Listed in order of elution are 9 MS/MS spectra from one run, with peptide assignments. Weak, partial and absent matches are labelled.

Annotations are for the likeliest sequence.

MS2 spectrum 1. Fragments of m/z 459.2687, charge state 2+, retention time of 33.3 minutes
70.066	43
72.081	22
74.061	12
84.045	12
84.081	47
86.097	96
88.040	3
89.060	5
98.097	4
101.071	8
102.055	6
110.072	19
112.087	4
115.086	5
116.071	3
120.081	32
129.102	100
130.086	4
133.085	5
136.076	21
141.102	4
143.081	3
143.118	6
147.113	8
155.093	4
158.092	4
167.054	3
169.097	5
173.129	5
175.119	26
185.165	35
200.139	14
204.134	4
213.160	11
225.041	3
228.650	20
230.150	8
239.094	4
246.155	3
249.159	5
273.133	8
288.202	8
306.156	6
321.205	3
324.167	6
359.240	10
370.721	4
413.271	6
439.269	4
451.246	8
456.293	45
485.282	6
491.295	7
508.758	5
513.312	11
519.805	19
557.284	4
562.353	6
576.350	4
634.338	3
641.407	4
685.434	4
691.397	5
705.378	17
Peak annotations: y1 +K (147.113); y2 +G (204.134); y6 (634.338); y7 +A (705.378); b2 +LV (213.160); y1-18 (129.102); y1-17 (130.086); a2 (185.165); imm(V) (72.081); imm(T) (74.061); imm(E-18) (84.045); imm(K-17) (84.081); imm(L/I) (86.097); imm(E) (102.055)
Best hit: LVATSLEGK - almost certain
PTMs: none; Precursor error: -0.1 ppm

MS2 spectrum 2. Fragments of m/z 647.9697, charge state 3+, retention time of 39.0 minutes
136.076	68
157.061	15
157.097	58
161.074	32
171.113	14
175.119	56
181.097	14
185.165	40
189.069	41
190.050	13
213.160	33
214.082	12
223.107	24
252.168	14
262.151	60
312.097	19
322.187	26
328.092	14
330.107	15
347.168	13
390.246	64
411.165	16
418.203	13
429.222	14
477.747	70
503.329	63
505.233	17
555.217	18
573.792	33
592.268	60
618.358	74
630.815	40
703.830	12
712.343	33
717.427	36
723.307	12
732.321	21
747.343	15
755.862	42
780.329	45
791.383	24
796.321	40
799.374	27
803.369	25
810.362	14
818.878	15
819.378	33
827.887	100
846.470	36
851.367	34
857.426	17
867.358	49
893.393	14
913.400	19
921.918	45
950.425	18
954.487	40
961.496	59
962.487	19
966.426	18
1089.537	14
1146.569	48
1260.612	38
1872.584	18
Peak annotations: y1 +R (175.119); y2 +S (262.151); y3 +K (390.246); y4 +I (503.329); y4^2 (252.168); y5 +D (618.358); y6 +V (717.427); y7 +E (846.470); y8 +D (961.496); y9 +Q (1089.537); y10 +G (1146.569); y10^2 (573.792); y11 +N (1260.612); y11^2 (630.815); y12^2 +Y (712.343); y13^2 +S (755.862); y14^2 +S (799.374); y15^2 +G (827.887); y16^2 +M (893.393); y17^2 +G (921.918); b2 +VG (157.097); b8 (796.321); y12-17^2 (703.830); y13-17^2 (747.343); y15-18^2 (818.878); y15-17^2 (819.378); y17-17^2 (913.400); internal GM-28 (161.074); internal GM (189.069); imm(Y) (136.076)
Best hit: VGMGSSYNGQDEVDIKSR - almost certain
PTMs: none; Precursor error: -1.3 ppm

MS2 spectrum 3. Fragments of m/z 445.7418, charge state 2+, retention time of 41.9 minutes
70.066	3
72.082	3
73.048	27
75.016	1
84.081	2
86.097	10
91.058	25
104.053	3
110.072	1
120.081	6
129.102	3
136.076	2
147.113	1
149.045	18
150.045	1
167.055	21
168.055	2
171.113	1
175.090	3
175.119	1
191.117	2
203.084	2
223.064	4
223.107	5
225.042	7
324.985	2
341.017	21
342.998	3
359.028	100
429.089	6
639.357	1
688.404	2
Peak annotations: y1 +R (175.119); y6 (688.404); b2 +MA (203.084); a2 (175.090); imm(L/I) (86.097); imm(M) (104.053)
Best hit: MAELGLTR - highly likely
PTMs: none; Precursor error: -0.1 ppm

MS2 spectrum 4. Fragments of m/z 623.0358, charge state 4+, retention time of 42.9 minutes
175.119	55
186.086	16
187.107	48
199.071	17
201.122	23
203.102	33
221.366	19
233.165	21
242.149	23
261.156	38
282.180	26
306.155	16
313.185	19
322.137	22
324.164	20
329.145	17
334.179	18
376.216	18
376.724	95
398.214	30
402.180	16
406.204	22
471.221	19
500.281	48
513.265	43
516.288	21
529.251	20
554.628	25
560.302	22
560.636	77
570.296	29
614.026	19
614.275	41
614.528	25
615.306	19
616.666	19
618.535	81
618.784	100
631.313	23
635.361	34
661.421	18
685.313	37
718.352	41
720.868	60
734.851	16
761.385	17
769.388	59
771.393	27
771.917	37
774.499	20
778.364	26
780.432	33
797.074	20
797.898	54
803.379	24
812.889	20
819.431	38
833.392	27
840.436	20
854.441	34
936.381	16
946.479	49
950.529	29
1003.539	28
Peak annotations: y3 +GGK (261.156); y4 +H (398.214); y5 +M (529.251); y8 +DEY (936.381); y2-17 (187.107); y7-18^2 (402.180); b2-18 (199.071); p-18^4 (618.535); p-17^4 (618.784)
Best hit: ESQEHTKDLDKELDEYMHGGK - about even / TTQWHRPSLM[Oxidation]DVSSESDNNIR - less likely
More than one peptide fits the precursor and some of the fragments.

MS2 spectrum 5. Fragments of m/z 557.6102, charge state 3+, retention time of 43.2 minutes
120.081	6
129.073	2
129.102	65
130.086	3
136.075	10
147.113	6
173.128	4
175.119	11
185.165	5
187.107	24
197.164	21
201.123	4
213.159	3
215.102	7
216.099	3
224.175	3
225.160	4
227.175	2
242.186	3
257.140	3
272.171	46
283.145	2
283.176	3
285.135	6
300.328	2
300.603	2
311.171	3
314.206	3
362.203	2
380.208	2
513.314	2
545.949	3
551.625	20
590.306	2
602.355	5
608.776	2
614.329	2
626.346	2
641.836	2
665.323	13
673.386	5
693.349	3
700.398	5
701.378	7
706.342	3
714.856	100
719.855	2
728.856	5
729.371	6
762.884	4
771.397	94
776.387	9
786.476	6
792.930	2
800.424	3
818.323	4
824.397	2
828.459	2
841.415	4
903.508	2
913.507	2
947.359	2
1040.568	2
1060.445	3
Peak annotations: y1 +K (147.113); y3 +SQ (362.203); y5 +LD (590.306); y8 +TLV (903.508); y9 +H (1040.568); y12^2 +GAN (641.836); y13^2 +C (693.349); y14^2 +A (728.856); b2 +DV (215.102); y1-18 (129.102); y1-17 (130.086); y14-18^2 (719.855); a2 (187.107)
Best hit: DVACGANHTLVLDSQK - highly likely
PTMs: none; Precursor error: -0.4 ppm

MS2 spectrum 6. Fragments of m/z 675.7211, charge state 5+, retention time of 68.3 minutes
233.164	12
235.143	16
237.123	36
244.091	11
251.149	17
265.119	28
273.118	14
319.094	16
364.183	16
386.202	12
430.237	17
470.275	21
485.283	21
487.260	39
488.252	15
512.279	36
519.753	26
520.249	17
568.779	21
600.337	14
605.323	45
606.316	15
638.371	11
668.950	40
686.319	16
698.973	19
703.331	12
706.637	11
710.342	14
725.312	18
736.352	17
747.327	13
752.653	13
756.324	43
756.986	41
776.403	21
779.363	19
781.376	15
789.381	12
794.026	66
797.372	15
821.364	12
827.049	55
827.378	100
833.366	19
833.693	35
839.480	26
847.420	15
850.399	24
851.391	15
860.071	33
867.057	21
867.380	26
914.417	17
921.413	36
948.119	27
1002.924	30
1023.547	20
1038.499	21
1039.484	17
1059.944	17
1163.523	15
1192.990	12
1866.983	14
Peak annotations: y4 (605.323); y5 +M (736.352); y6 +N (850.399); y11^2 (686.319); y17^3 (698.973); y19^3 +GD (756.324); y20^3 +I (794.026); y21^3 +V (827.049); y22^3 +V (860.071); y23^3 +Y (914.417); y24^3 +T (948.119); b7 (797.372); y6-17 (833.366); b7-18 (779.363); internal GTN (273.118); internal TYV (364.183); internal GTNI (386.202); y21^3+i (827.378)
Best hit: FGTNITYVVIGDGRDEEHAANQHNMPFWR - highly likely
PTMs: none; Precursor error: +0.1 ppm

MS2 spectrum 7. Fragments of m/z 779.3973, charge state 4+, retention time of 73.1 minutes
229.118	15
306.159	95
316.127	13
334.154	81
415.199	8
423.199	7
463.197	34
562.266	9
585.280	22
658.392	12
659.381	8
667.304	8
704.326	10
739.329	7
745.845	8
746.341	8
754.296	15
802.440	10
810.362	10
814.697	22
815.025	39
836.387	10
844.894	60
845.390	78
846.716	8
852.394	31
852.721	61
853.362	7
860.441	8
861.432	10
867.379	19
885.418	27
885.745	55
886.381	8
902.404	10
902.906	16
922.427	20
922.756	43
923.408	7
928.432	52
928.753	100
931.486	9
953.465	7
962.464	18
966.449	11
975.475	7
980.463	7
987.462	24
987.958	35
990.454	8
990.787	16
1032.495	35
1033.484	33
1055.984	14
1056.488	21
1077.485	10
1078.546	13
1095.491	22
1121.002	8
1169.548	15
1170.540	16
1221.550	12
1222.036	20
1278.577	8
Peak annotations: y7 (802.440); y8 +E (931.486); y9 +F (1078.546); b9 (1033.484); b10 +H (1170.540); b16^2 (962.464); b6-18 (667.304); b16-18^2 (953.465)
Best hit: ELEQNANHPHRIEIQNIFEEAQSLVR - about even
Probably mixed in: FWEVISDEHGIDPTGTYHGDSDLQLER (4+), giving b2 (334.154); b3 (463.197); b4 (562.266); y5 (658.392); y7 (860.441); y8 (975.475); y9 (1032.495); y10 (1169.548)

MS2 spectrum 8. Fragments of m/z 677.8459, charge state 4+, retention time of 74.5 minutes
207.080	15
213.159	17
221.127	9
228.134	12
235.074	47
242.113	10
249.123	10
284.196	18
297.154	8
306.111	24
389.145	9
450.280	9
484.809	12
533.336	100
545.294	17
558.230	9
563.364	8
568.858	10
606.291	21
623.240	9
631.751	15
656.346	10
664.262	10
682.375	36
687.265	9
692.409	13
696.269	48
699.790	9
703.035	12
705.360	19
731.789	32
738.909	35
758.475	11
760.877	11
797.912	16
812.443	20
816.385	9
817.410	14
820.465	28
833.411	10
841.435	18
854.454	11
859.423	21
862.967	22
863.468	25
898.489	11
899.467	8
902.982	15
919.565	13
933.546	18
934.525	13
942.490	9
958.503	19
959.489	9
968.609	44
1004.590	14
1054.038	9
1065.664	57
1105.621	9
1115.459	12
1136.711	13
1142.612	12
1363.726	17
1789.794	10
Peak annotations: y5 (606.291); y6 +V (705.360); y7 +Q (833.411); y13^2 (760.877); y14^2 +L (817.410); b5 (545.294); b8 +PAQ (841.435); y7-17 (816.385)
Best hit: KDLSTPAQYALMEKDALQVAQEMK - highly likely
PTMs: none; Precursor error: -0.6 ppm

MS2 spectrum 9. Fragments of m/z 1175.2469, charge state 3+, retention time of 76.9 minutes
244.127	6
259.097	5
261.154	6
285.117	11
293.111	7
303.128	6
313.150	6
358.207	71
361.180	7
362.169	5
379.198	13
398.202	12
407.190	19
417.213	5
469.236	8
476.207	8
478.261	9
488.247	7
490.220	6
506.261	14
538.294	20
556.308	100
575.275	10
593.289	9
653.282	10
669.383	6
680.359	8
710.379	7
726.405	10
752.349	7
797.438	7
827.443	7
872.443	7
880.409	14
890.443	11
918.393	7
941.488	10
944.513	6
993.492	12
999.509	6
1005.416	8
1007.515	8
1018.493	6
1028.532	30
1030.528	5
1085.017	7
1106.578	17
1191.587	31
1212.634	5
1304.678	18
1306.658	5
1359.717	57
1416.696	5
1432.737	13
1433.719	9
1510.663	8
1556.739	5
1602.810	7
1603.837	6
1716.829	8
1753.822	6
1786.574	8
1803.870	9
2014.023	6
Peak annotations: y2 +NK (261.154); y3 +P (358.207); y5 +PT (556.308); y6 +I (669.383); y7 +G (726.405); y8 +T (827.443); y9 +N (941.488); y10 +S (1028.532); y11 +Y (1191.587); y12 +L (1304.678); y13 +Q (1432.737); y15 +GL (1602.810); y19 (2014.023); y19^2 (1007.515); b3 +ATA (244.127); b4 +Y (407.190); b5 +V (506.261); b6 +S (593.289); b9 +PTV (890.443); b10 +Q (1018.493); b15 (1510.663); y5-18 (538.294); b5-18 (488.247); b6-18 (575.275); b9-18 (872.443); a4 (379.198); a5 (478.261); internal SNT-18 (285.117); internal SNT (303.128); internal TPN (313.150); internal PLSNG (469.236)
Best hit: ATAYVSPTVQGSSNM[Oxidation]PLSNGLQLYSNTGIPTPNK - highly likely
PTMs: oxidation on M15; Precursor error: -3.2 ppm

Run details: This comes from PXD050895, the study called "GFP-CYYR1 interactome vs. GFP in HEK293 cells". Taxon: Homo sapiens. The peptides result from digestion with trypsin. Spectra from Q Exactive HF-X, fragmentation method HCD.